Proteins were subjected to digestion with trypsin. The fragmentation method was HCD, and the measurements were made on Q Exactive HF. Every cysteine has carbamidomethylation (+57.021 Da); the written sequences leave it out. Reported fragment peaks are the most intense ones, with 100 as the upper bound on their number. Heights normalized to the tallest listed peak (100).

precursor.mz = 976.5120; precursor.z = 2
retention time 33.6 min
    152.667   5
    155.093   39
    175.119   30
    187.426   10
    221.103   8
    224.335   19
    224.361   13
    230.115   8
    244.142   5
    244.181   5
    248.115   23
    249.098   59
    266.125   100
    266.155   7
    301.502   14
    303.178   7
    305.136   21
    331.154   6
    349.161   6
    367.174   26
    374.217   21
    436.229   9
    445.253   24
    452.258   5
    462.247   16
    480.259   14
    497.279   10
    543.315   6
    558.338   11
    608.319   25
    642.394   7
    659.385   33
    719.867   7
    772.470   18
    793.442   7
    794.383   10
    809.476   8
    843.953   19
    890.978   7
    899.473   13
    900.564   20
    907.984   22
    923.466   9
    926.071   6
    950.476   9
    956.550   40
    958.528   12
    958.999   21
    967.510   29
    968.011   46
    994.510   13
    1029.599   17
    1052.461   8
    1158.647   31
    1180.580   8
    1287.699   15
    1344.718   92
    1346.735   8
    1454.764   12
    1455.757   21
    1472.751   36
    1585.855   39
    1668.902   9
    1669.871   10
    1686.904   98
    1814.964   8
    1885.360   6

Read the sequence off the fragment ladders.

The neutral mass calculated from the precursor m/z 976.5120 and charge 2+ is 1951.009 Da.

Take water plus a proton (19.018) as the start and read the y series from the C-terminus:
y1 175.119: +156.101 = R
y2 303.178: +128.059 = Q
y3 374.217: +71.039 = A
y4 445.253: +71.036 = A
y5 558.338: +113.085 = L/I
y6 659.385: +101.047 = T
y7 772.470: +113.085 = L/I
y8 900.564: +128.094 = K
y9 1029.599: +129.035 = E
y10 1158.647: +129.048 = E
y11 1287.699: +129.052 = E
y12 1344.718: +57.019 = G
y14 1585.855: +241.137 = perhaps L/I + Q (order unknown)
y15 1686.904: +101.049 = T
y16 1814.964: +128.060 = Q
The last y ion falls 137.05 short of MH+, which corresponds to H

Reading from the N-terminal end, the b series starts at a proton (1.007):
b2 266.125: +265.118 = perhaps H + Q (order unknown)
b3 367.174: +101.049 = T
b4 480.259: +113.085 = L/I
b5 608.319: +128.060 = Q
b ion 794.383: +186.064 = perhaps W, or A + D, or E + G (order unknown)
b ion 1052.461: +258.078 = a mass that would fit E + E

The peptide matched here is HQTLQGEEEKLTLAAQR; its mass is calculated as 1951.012 Da. Telling L from I takes more than these masses.

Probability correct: 99%
Marked peaks: y1 at 175.12; y2 at 303.18; y3 at 374.22; y4 at 445.25; y5 at 558.34; y6 at 659.39; y7 at 772.47; y8 at 900.56; y9 at 1029.60; y10 at 1158.65; y11 at 1287.70; y12 at 1344.72; y13 at 1472.75; y14 at 1585.86; y14++ at 793.44; y15 at 1686.90; y15++ at 843.95; y16 at 1814.96; y16++ at 907.98; b2 at 266.13; b3 at 367.17; b4 at 480.26; b5 at 608.32; b7 at 794.38; b9 at 1052.46; b10 at 1180.58; y13-H2O at 1454.76; y13-NH3 at 1455.76; y15-H2O at 1668.90; y15-NH3 at 1669.87; y16-NH3++ at 899.47; b2-H2O at 248.12; b2-NH3 at 249.10; b3-H2O at 349.16; b4-H2O at 462.25; parent-H2O++ at 967.51; parent-NH3++ at 968.01; internal QT at 230.12